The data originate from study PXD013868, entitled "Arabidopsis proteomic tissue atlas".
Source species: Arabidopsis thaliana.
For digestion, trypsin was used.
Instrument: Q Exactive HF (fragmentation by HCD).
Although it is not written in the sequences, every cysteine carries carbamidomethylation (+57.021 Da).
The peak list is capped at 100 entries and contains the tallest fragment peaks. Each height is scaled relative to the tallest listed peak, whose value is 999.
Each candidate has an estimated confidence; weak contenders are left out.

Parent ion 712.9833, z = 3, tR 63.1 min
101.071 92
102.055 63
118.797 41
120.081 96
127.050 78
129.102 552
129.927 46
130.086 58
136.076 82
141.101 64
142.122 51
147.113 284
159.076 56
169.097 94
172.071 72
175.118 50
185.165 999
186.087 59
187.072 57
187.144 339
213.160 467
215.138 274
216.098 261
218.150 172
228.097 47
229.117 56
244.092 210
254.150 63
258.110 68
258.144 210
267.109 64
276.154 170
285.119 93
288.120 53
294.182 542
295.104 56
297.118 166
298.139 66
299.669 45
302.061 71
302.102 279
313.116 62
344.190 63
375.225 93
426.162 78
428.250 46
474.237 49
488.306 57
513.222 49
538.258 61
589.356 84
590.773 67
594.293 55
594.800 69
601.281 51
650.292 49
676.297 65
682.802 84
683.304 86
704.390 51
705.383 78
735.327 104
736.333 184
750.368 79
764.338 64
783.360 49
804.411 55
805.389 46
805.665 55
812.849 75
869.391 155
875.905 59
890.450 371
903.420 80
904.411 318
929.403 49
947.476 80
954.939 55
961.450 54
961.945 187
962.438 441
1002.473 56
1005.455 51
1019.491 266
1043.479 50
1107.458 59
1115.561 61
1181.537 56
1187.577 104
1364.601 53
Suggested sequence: GNGTGGESIYGSKFEDEN(+0.98)FK, probability 0.98
Molecular formula: C92H133N23O36
Calculated mass: 2135.9284 Da
Cleavages seen: 10 of 19
Residues the ladder does not order: G1-N2, G6-I9, G11-K13, F14-D16, E17-N18
What each peak is: 102.06 is imm E; 120.08 is imm F; 129.10 is y1-H2O; 130.09 is y1-NH3; 136.08 is imm Y; 147.11 is y1; 172.07 is b2; 294.18 is y2; 313.12 is b4-NH3; 538.26 is y4; 601.28 is y10++; 682.80 is y11++; 683.30 is y11++ M+1; 875.91 is y15++; 904.41 is y16++; 929.40 is y7; 954.94 is y17++; 1364.60 is y11